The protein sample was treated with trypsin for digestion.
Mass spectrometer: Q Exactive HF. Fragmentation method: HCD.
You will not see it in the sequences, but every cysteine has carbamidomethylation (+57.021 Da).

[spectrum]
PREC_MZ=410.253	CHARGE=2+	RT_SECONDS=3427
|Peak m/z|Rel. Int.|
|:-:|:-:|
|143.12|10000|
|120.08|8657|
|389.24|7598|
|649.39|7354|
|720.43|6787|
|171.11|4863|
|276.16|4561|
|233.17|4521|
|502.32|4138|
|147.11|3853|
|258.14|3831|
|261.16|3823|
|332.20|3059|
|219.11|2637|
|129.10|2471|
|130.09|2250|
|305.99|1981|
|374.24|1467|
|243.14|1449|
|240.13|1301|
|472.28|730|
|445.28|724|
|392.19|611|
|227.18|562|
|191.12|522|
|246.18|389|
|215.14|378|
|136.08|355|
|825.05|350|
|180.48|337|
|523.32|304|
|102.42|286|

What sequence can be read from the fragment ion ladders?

Precursor m/z = 410.253, charge = 2+, neutral mass = 818.491 Da.

With water plus a proton (19.018) as the starting point, the y ladder from the C-terminus reads:
y1 147.11: +128.09 = K
y2 276.16: +129.05 = E
y3 389.24: +113.08 = L/I
y4 502.32: +113.08 = L/I
y5 649.39: +147.07 = F
y6 720.43: +71.04 = A
Difference between MH+ and the last y ion: 99.07 = V

The peptide that matches is VAFILEK, with a calculated mass of 818.490 Da. Caveat: nothing in these steps tells L from I.

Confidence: firm
Annotation:
ion	m/z
Imm-F	120.08
y1-H2O	129.10
y1-NH3	130.09
a2	143.12
y1	147.11
b2	171.11
internal AF-CO	191.12
internal LE-CO	215.14
internal AF	219.11
internal IL	227.18
internal FI-CO	233.17
internal LE	243.14
y2-H2O	258.14
internal FI	261.16
y2	276.16
internal AFI	332.20
internal FIL	374.24
y3	389.24
internal AFIL	445.28
y4	502.32
y5	649.39
y6	720.43